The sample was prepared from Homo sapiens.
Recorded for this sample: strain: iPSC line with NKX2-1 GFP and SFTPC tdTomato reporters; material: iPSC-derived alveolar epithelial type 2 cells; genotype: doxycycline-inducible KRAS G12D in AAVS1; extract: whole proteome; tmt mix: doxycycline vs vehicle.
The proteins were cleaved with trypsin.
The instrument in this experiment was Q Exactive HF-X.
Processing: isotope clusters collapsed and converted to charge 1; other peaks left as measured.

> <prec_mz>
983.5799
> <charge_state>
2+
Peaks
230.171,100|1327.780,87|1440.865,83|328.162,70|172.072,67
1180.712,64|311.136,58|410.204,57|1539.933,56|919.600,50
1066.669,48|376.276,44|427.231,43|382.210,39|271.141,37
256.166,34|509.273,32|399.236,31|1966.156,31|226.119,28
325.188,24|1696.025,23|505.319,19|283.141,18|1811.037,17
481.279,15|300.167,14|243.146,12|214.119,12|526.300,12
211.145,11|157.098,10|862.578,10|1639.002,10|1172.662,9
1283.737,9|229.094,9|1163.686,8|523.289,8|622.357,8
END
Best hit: GNVGVVLFNFGK[TMT6plex]EK[TMT6plex], probability 98%
Modifications: a TMT 6/10/11-plex tag on K12 and a TMT 6/10/11-plex tag on K14
Protein match: Deoxyuridine 5'-triphosphate nucleotidohydrolase, mitochondrial (DUT, P33316)
Species: Homo sapiens
Residues whose order the peaks leave open: G1-N2
Annotated peaks: 157.098 (internal-VG) | 172.072 (b2) | 214.119 (internal-NV) | 230.171 (whole tag) | 243.146 (a3) | 256.166 (internal-VGV) | 271.141 (b3) | 300.167 (a4) | 311.136 (b4-NH3) | 328.162 (b4) | 376.276 (y1) | 399.236 (a5) | 410.204 (b5-NH3) | 427.231 (b5) | 505.319 (y2) | 509.273 (b6-NH3) | 526.300 (b6) | 622.357 (b7-NH3) | 862.578 (y3) | 919.600 (y4) | 1066.669 (y5) | 1163.686 (y6-NH3) | 1180.712 (y6) | 1327.780 (y7) | 1440.865 (y8) | 1539.933 (y9) | 1639.002 (y10) | 1696.025 (y11) | 1966.156 (precursor)